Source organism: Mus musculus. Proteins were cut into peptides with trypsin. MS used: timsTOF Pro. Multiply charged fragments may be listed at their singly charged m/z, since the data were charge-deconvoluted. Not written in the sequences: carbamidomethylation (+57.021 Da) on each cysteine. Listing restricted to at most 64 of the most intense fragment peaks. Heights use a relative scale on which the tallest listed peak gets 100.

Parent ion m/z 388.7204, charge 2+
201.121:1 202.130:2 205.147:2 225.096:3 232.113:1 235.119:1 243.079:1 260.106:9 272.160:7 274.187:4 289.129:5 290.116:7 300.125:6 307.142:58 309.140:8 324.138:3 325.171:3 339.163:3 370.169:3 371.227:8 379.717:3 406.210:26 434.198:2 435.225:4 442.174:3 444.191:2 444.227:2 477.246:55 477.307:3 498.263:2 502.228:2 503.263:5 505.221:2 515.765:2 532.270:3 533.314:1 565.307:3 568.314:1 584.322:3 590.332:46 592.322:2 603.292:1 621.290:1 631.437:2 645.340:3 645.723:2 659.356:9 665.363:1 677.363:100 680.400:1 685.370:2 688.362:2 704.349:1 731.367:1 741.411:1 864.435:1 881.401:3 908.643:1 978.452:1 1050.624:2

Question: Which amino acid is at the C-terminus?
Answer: Lysine (K).

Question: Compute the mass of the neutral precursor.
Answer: In daltons, 775.426, from (m/z − 1.00728) × 2.

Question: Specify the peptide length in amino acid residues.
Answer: Residues: 7.

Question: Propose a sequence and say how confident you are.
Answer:
1. VSLAVCK [near certain]

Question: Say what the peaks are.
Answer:
* 201.121 = internal SL
* 260.106 = internal VC
* 272.160 = internal SLA
* 289.129 = y2-18
* 290.116 = y2-17
* 307.142 = y2
* 371.227 = b4
* 379.717 = precursor-18^2
* 406.210 = y3
* 444.227 = internal LAVC
* 477.246 = y4
* 590.332 = y5
* 659.356 = y6-18
* 677.363 = y6

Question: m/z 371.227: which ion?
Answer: m/z 371.227, ion b4, the first 4 residues (VSLA), charge 1+.

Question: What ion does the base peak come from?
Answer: m/z 677.363 = y6; the last 6 residues (SLAVCK), charge 1+.